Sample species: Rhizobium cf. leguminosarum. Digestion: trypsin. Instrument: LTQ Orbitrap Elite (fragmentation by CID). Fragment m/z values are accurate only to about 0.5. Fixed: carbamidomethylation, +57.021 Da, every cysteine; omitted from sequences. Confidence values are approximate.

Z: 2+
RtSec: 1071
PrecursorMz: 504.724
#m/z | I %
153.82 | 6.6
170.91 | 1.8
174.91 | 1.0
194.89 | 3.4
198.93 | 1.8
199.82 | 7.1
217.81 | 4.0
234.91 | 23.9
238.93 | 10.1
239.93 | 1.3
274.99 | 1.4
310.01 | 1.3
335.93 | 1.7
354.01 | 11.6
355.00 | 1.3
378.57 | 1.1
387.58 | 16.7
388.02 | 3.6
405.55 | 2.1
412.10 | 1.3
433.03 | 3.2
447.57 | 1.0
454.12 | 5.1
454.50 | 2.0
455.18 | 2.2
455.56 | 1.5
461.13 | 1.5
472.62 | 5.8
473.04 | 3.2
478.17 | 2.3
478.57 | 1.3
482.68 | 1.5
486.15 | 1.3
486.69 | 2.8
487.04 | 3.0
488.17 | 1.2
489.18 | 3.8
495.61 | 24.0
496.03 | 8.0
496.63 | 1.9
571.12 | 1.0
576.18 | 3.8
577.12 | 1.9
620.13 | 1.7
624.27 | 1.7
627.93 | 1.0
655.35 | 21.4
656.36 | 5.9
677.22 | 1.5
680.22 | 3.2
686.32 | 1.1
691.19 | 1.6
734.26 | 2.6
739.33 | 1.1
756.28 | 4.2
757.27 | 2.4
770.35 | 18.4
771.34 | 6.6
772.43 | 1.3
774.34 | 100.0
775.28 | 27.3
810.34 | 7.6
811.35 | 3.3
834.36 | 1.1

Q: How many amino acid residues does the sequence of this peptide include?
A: 10 amino acid residues.

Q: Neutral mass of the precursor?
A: Multiplying (m/z − 1.00728) by 2 gives a neutral mass of 1007.433 Da.

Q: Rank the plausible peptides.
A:
* SM[+15.9949]PTSGAADR [almost certain, 99%]

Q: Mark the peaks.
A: b2 234.91 | y8 2+ 387.58 | b4 433.03 | y5 489.18 | parent-H2O 2+ 495.61 | y6 576.18 | y8-H2O 756.28 | y8 774.34 | y8 isotope 775.28

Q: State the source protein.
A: phosphoglucomutase (alpha-D-glucose-1,6-bisphosphate-dependent) (A4U53_05080, A0A179BG80, Rhizobium leguminosarum), residues 321 to 330; it is shared, with other genes numbering 16.

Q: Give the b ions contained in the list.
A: b2 and b4.

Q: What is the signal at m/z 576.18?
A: The signal at m/z 576.18 is annotated y6: the last 6 residues (SGAADR), charge 1+.

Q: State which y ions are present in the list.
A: y5, y6 and y8.